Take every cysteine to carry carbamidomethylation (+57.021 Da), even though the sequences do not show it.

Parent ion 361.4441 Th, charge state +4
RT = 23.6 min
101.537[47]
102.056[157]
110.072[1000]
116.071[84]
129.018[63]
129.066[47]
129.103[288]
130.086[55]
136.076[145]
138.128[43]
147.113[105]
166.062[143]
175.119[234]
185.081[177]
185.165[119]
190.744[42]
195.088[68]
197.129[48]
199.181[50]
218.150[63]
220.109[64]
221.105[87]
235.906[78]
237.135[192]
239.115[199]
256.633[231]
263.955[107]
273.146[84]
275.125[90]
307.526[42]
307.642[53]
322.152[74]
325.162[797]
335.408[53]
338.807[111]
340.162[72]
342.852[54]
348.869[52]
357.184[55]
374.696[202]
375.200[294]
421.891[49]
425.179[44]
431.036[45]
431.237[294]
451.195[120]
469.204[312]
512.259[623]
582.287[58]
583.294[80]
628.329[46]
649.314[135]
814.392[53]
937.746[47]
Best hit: HTTEILVHHAER
Confidence: 0.99
Theoretical neutral mass: 1441.7426 Da
Error: +3.2 ppm
Intensity explained: 66%
Cleavages seen: 9 of 11
Observed mass: 1441.747 Da
Annotation:
ion	m/z
y1	175.119
y3	375.200
y4	512.259
y4²⁺	256.633
y5	649.314
y5²⁺	325.162
y6²⁺	374.696
y7²⁺	431.237
b2	239.115
b3	340.162
b4	469.204
b5	582.287
b2-H2O	221.105
b3-H2O	322.152
b4-H2O	451.195
precursor-NH3⁴⁺	357.184
int(VH)	237.135
int(HH)	275.125
immonium E	102.056
immonium H	110.072

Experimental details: Protease for the digest: trypsin. Measured on Q Exactive (HCD).